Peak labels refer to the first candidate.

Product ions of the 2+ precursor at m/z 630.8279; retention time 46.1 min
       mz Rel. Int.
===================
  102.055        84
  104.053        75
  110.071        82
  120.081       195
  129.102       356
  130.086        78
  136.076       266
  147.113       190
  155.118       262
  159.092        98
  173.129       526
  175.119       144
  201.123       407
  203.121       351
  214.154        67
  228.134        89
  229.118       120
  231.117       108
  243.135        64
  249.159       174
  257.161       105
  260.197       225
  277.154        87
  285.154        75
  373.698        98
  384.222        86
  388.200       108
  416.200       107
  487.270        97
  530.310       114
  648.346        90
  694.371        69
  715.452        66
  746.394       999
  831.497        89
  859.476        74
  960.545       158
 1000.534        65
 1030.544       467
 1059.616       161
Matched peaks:
746.394 y8
1030.544 y12
203.121 a2
120.081 immonium F
175.119 y1
231.117 b2
373.698 y8^2
487.270 y11^2
228.134 internal GGL
285.154 internal GGGL
104.053 immonium M
859.476 y9
Candidates, best first:
  VMGGGLPAAAFGGR 90%
Precursor mass error: -2.6 ppm; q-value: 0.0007; Protein match: Glutamate-1-semialdehyde 2,1-aminomutase (hemL, Q0RS03); Position in protein: 278-291; Protein's organism: Frankia alni; Measured neutral mass: 1259.641 Da; Residues the ladder does not order: V1-M2, P7-G13

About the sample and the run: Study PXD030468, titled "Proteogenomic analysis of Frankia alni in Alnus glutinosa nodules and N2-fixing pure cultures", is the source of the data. This one is from Frankia alni. Sample details: strain: ACN14a. For digestion, trypsin was used. Instrument | Q Exactive HF.